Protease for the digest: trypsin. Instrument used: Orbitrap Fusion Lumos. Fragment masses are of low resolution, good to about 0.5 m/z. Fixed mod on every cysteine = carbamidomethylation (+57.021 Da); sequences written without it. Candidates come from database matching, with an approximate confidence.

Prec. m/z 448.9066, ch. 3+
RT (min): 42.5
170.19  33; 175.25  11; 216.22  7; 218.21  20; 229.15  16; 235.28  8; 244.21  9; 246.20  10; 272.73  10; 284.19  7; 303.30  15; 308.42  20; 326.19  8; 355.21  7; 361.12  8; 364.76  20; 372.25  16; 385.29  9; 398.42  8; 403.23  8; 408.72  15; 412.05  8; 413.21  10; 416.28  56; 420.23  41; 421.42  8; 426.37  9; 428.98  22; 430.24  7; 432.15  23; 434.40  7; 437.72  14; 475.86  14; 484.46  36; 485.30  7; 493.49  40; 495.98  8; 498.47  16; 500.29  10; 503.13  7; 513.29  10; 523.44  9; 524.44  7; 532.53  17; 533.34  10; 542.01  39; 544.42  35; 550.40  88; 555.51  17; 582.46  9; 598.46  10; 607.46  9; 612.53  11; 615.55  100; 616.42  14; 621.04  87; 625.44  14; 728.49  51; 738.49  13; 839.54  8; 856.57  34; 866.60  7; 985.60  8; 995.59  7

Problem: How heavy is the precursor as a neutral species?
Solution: Mass (neutral) 1343.698 Da, computed as (m/z − 1.00728) × 3.

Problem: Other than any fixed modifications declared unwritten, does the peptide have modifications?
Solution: No, there is none to report.

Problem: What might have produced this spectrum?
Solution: NMNEQIAKLQR [confident]

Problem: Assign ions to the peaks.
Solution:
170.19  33 [?]; 175.25  11 [y(1)]; 216.22  7 [?]; 218.21  20 [a(2)]; 229.15  16 [b(2)-NH3]; 235.28  8 [?]; 244.21  9 [?]; 246.20  10 [b(2)]; 272.73  10 [y(4)²⁺]; 284.19  7 [?]; 303.30  15 [y(2)]; 308.42  20 [y(5)²⁺]; 326.19  8 [?]; 355.21  7 [?]; 361.12  8 [?]; 364.76  20 [y(6)²⁺]; 372.25  16 [?]; 385.29  9 [?]; 398.42  8 [?]; 403.23  8 [?]; 408.72  15 [?]; 412.05  8 [?]; 413.21  10 [?]; 416.28  56 [y(3)]; 420.23  41 [?]; 421.42  8 [?]; 426.37  9 [?]; 428.98  22 [y(7)²⁺]; 430.24  7 [?]; 432.15  23 [?]; 434.40  7 [?]; 437.72  14 [?]; 475.86  14 [?]; 484.46  36 [y(8)-H2O²⁺]; 485.30  7 [?]; 493.49  40 [y(8)²⁺]; 495.98  8 [?]; 498.47  16 [?]; 500.29  10 [?]; 503.13  7 [?]; 513.29  10 [?]; 523.44  9 [?]; 524.44  7 [?]; 532.53  17 [?]; 533.34  10 [?]; 542.01  39 [?]; 544.42  35 [y(4)]; 550.40  88 [y(9)²⁺]; 555.51  17 [?]; 582.46  9 [?]; 598.46  10 [?]; 607.46  9 [?]; 612.53  11 [?]; 615.55  100 [y(5)]; 616.42  14 [y(5) 13C]; 621.04  87 [?]; 625.44  14 [?]; 728.49  51 [y(6)]; 738.49  13 [?]; 839.54  8 [y(7)-NH3]; 856.57  34 [y(7)]; 866.60  7 [?]; 985.60  8 [y(8)]; 995.59  7 [?]

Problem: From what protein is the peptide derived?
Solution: ATP synthase-coupling factor 6, mitochondrial (ATP5PF, A0A6J0T9P9), residues 72 to 82.

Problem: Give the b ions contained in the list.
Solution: b2.

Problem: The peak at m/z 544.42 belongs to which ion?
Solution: At m/z 544.42 the ion is y(4), which denotes the last 4 residues (KLQR), charge 1+.

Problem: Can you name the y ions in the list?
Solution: y1, y2, y3, y4, y5, y6, y7, y8 and y9.